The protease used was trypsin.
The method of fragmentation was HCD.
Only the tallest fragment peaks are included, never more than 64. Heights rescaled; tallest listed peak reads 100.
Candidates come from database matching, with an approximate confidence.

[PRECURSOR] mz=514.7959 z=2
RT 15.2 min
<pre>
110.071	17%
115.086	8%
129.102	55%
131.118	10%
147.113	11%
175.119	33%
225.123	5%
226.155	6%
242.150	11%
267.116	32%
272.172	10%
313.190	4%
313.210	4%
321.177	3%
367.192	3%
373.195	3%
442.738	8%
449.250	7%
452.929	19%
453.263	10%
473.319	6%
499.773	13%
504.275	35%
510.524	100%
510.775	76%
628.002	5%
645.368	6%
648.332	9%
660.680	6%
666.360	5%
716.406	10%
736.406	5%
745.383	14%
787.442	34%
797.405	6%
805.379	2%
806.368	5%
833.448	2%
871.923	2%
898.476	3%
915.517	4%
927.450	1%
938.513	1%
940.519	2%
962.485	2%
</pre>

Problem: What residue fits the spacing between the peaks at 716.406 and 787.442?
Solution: They sit 71.036 apart, and that matches alanine (A) (residue mass 71.037).

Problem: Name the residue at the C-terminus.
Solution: Arginine, R.

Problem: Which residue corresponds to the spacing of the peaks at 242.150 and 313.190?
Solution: The peaks are 71.040 apart, matching alanine (A) with residue mass 71.037.

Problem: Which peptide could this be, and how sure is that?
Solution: {"LQAAGN(+0.98)AVKR": "very high"}

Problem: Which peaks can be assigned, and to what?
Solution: 175.119: y1; 225.123: b2-NH3; 242.150: b2; 313.190: b3; 473.319: y4; 645.368: y6; 716.406: y7; 787.442: y8; 898.476: y9-NH3

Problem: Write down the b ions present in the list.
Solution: b2 and b3.

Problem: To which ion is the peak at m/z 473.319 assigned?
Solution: m/z 473.319 = y4; the last 4 residues (AVKR), charge 1+.